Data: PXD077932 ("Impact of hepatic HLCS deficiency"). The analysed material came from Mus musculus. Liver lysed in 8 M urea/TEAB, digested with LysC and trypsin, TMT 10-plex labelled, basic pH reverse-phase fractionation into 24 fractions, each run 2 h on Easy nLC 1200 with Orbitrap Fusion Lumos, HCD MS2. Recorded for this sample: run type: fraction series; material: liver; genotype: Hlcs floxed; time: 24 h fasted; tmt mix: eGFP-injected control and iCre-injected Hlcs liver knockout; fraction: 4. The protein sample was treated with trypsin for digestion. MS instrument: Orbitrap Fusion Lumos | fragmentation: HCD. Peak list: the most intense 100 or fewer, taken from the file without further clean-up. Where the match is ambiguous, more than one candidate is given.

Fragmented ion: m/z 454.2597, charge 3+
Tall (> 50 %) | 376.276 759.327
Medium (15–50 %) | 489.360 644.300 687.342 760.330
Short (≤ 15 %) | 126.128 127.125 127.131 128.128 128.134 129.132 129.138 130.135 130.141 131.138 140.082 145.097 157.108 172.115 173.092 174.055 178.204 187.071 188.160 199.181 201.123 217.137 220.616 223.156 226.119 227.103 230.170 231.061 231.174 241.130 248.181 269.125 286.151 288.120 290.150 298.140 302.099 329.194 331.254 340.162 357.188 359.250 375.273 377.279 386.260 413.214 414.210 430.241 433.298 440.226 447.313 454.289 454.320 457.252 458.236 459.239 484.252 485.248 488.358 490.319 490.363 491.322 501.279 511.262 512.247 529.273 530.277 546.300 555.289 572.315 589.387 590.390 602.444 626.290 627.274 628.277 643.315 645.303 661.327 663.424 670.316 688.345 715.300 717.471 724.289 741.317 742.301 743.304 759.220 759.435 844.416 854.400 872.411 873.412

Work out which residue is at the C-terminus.
The residue is lysine (K).

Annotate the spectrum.
ion	m/z
y1	376.28
y2	489.36
y3	602.44
y4	717.47
b2	286.15
b3	357.19
b4	458.24
b5	529.27
b6	644.30
b7	759.33
b8	872.41
y1-NH3	359.25
b2-NH3	269.13
b3-NH3	340.16
b4-H2O	440.23
b4-H2O²⁺	220.62
b5-H2O	511.26
b5-NH3	512.25
b6-H2O	626.29
b6-NH3	627.27
b7-H2O	741.32
b7-NH3	742.30
b8-H2O	854.40
a3	329.19
a4	430.24
a5	501.28
a8	844.42
int(AT-CO)	145.10
int(AT)	173.09
int(AD)	187.07
int(DD)	231.06
int(TAD)	288.12
int(ADD)	302.10
intact tag	230.17
tag reporter	126.13
tag reporter	127.13
tag reporter	127.13
tag reporter	128.13
tag reporter	128.13
tag reporter	129.13
tag reporter	129.14
tag reporter	130.14
tag reporter	130.14
tag reporter	131.14
intact tag+i	231.17
y1+i	377.28
b4+i	459.24
y2+i	490.36
b5+i	530.28
b6-NH3+i	628.28
b6+i	645.30
b7-NH3+i	743.30
b7+i	760.33
b8+i	873.41

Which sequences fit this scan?
- REATADDLIK(+229.16) - very high, 99%

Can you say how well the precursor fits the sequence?
m/z (calc) = 454.2593; error = +0.9 ppm.

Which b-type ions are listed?
b2, b3, b4, b5, b6, b7 and b8.

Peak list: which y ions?
y1, y2, y3 and y4.

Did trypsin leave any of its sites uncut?
The peptide has 1, after R1.